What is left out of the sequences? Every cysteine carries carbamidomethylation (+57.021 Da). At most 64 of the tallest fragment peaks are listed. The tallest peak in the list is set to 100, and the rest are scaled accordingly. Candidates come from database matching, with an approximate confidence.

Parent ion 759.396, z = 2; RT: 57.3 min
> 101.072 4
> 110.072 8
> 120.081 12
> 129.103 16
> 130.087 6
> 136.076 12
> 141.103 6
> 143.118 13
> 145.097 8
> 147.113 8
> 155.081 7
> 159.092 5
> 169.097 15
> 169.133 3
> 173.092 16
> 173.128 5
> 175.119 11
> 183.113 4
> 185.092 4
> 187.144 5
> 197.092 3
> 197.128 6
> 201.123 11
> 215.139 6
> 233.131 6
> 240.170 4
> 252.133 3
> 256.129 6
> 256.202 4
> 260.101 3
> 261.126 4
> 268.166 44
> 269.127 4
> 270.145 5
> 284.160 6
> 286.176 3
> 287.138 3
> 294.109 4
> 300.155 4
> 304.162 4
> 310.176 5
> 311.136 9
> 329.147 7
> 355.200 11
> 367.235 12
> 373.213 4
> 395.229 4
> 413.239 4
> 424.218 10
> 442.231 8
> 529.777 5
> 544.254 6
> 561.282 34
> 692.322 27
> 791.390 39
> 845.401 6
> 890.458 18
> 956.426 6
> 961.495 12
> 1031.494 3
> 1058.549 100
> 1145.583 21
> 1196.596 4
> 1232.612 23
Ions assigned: 1058.549: y10, 268.166: b3-H2O, 791.390: y7, 561.282: y5, 692.322: y6, 1232.612: y12, 1145.583: y11, 890.458: y8, 173.092: b2, 169.097: internal PA, 961.495: y9, 367.235: internal PAVV, 355.200: b4-H2O, 175.119: y1, 201.123: internal LS, 442.231: b5-H2O, 145.097: a2, 155.081: b2-H2O, 544.254: y5-NH3, 256.129: internal SPA, 215.139: internal TL, 141.103: internal PA-CO, 197.128: internal TL-H2O, 187.144: internal TL-CO, 173.128: internal LS-CO, 529.777: y10^2, 183.113: internal LS-H2O, 185.092: internal SP, 286.176: b3
Call: ATLSSPAVVMPTMGR (confidence 99%)
PTMs: none; Molecular formula: C64H112N18O20S2; Theoretical neutral mass: 1516.7742 Da; Share of listed intensity explained: 70%; Backbone bonds with an ion: 10 of 14; Source protein: Methylmalonate-semialdehyde/malonate-semialdehyde dehydrogenase [acylating], mitochondrial (ALDH6A1, Q02252); Organism: Homo sapiens; Order taken from the database: A1-T2, P11-G14

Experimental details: Biological source: Homo sapiens. Sample details: material: liver tissue; method: LC-MS/MS, Q Exactive HF. Frag. method: HCD.